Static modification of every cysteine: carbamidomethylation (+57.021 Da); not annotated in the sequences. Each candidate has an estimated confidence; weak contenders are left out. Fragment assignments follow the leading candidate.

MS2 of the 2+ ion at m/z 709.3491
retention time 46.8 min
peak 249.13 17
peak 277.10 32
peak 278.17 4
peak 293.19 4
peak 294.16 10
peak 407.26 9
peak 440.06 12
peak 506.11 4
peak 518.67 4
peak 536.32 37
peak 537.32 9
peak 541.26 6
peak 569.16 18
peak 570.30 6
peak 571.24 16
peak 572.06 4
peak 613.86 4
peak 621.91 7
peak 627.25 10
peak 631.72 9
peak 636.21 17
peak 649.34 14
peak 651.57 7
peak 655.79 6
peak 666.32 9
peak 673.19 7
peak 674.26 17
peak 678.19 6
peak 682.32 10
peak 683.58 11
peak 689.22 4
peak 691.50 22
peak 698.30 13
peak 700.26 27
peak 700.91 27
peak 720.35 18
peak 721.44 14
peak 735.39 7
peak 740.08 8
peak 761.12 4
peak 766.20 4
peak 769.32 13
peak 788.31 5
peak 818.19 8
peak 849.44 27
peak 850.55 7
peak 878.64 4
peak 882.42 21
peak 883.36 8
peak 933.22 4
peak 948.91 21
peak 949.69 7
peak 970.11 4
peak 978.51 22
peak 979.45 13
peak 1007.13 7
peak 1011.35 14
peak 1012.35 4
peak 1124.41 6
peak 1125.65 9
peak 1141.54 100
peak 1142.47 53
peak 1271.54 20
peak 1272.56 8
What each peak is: 294.16 [y2], 407.26 [y3], 536.32 [y4], 649.34 [y5], 720.35 [y6], 849.44 [y7], 978.51 [y8], 1141.54 [y9], 571.24 [y9^2+], 277.10 [b2], 440.06 [b3], 569.16 [b4], 698.30 [b5], 769.32 [b6], 882.42 [b7], 1011.35 [b8], 1124.41 [b9], 1271.54 [b10], 249.13 [a2], 541.26 [a4], 700.26 [prec-H2O^2+], 537.32 [y4 isotope], 570.30 [b4 isotope], 850.55 [y7 isotope], 883.36 [b7 isotope], 979.45 [y8 isotope], 1012.35 [b8 isotope], 1142.47 [y9 isotope], 1272.56 [b10 isotope]
Leading candidate: FEYEEALELFK
Confidence: 0.99
Next best: none close
Modifications: none
Molecular formula: C68H96N12O21
Calculated mass: 1416.6813 Da
Precursor error: +1.7 ppm
Cleavages seen: 9 of 10
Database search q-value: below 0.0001
Source protein: Trimethylamine methyltransferase (B2M23_02255, A0AAC9QRJ9)
Measured neutral mass: 1416.684 Da
Order taken from the database: F1-E2

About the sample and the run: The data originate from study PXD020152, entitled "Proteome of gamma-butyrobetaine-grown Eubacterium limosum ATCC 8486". Organism of origin: Eubacterium limosum. Sample conditions: strain: ATCC 8486; genome: CP019962.1; material: cells; treatment: gamma-butyrobetaine as growth substrate; dose: 50 mM; medium: defined anaerobic low salt medium. Proteolytic enzyme: trypsin. Data acquired on Orbitrap Fusion. The fragment scans are low resolution (about ±0.5 m/z).